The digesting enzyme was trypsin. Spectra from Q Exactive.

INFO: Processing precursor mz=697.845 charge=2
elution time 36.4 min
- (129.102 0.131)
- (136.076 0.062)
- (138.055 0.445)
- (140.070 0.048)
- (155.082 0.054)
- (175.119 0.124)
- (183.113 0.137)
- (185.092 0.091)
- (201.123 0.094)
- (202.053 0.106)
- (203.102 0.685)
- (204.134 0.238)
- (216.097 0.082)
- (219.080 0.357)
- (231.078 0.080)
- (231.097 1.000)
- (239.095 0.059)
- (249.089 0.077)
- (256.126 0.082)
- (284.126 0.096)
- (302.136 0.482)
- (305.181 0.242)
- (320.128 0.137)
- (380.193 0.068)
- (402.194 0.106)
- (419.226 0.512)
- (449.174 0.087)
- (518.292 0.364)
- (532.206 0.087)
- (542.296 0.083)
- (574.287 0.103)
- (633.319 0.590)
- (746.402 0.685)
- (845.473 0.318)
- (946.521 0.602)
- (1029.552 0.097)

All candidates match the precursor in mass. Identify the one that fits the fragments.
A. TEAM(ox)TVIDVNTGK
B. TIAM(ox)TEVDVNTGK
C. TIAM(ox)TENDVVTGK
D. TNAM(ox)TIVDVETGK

Option A: TEAM(ox)TVIDVNTGK. Ion matches (b and y): 11 for A, 5 for B, 2 for C and 3 for D.

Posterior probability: 99%
Annotated peaks: 129.102 [y1-H2O], 183.113 [internal TV-H2O], 201.123 [internal TV], 203.102 [a2], 204.134 [y2], 216.097 [internal NT], 219.080 [internal AM(ox)], 231.078 [internal M(ox)T-H2O], 231.097 [b2], 249.089 [internal M(ox)T], 284.126 [b3-H2O], 302.136 [b3], 305.181 [y3], 320.128 [internal AM(ox)T], 402.194 [y4-NH3], 419.226 [y4], 449.174 [b4], 518.292 [y5], 532.206 [b5-H2O], 574.287 [y11-NH3 2+], 633.319 [y6], 746.402 [y7], 845.473 [y8], 946.521 [y9], 1029.552 [y10-CH4SO]